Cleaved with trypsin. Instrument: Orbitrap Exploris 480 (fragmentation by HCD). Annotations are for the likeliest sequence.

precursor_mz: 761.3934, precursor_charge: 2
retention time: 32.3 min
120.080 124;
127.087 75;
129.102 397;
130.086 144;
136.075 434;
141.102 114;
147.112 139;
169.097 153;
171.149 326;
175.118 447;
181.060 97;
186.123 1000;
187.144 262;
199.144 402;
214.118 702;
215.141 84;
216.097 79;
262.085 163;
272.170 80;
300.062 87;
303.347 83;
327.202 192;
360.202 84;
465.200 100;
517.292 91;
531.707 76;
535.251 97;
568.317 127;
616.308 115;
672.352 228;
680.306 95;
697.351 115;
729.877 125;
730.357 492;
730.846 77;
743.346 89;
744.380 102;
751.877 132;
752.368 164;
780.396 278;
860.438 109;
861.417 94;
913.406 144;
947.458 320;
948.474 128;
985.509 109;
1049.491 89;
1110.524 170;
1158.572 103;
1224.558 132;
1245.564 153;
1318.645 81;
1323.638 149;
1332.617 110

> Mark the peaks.
147.112 (y1) | 672.352 (y6) | 860.438 (y8) | 947.458 (y9) | 1110.524 (y10) | 1224.558 (y11) | 1323.638 (y12) | 199.144 (b2) | 129.102 (y1-H2O) | 130.086 (y1-NH3) | 1158.572 (b11-NH3) | 171.149 (a2) | 136.075 (imm. Y)

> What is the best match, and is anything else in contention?
VVVNYSTSPVEAEK (near certain)

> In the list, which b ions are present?
b2.

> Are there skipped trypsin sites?
None present.

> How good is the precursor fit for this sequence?
With a calculated m/z of 761.3934, the error comes to 0.0 ppm.

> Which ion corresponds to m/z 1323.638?
The peak at m/z 1323.638 belongs to y12, i.e. the last 12 residues (VNYSTSPVEAEK), charge 1+.